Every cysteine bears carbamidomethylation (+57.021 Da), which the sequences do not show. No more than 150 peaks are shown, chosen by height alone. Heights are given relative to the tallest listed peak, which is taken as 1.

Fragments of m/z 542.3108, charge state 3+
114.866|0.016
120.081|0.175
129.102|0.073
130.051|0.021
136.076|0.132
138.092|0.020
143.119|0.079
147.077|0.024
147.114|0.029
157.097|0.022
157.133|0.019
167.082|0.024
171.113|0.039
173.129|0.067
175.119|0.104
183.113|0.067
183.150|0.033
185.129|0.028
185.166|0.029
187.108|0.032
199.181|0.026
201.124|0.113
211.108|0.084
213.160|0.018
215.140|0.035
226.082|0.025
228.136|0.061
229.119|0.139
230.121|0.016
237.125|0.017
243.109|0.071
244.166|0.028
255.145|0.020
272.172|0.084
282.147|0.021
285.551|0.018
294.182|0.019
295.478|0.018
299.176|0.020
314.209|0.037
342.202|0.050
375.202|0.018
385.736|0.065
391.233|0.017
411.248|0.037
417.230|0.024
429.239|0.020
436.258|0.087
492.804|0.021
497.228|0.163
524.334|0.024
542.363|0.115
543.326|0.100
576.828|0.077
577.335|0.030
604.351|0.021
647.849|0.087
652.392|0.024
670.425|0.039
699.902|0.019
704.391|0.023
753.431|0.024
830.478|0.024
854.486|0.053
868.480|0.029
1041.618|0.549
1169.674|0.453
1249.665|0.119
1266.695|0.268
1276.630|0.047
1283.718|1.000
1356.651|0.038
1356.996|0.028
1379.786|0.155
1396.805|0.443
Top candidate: [Formyl]-TVLNQGLTTQLRPR, probability 0.80; T[Formyl]VLNQGLTTQLRPR, probability 0.10
Too few site-determining ions to place the modification firmly.
Protein match: Reticulon-like protein (SMACR_00989, A0A8S8ZN34) | Taxon: Sordaria macrospora
Peak identities (best match): 130.05: b1, 143.12: int GL-CO, 171.11: int GL, 175.12: y1, 185.17: int VL-CO, 201.12: a2, 211.11: b2-H2O, 213.16: int VL, 215.14: int LT, 228.14: int LN, 229.12: b2, 230.12: b2 isotope, 243.11: int NQ, 255.15: y2-NH3, 272.17: y2, 314.21: a3, 342.20: b3, 385.74: y6++, 411.25: y3-NH3, 436.26: y7++, 492.80: y8++, 524.33: y4-NH3, 576.83: y10-NH3++, 577.34: y10-NH3++ isotope, 652.39: y5-NH3, 753.43: y6-NH3, 854.49: y7-NH3, 1041.62: y9, 1169.67: y10, 1266.70: y11-NH3, 1283.72: y11, 1379.79: y12-NH3, 1396.81: y12

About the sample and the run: This one is from Sordaria macrospora. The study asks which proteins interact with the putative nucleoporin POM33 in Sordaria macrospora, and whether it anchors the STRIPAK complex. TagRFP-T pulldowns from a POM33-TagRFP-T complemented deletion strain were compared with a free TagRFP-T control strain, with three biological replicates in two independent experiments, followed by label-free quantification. The sample: material: mycelium; medium: biomalt maize medium (BMM), liquid; time: 3 days growth; extract: anti-TagRFP-T pulldown, in-gel tryptic digest. Protein digestion was performed with trypsin. What were the spectra measured on? Q Exactive HF. Charge deconvolution was applied to those fragments whose charge was readable.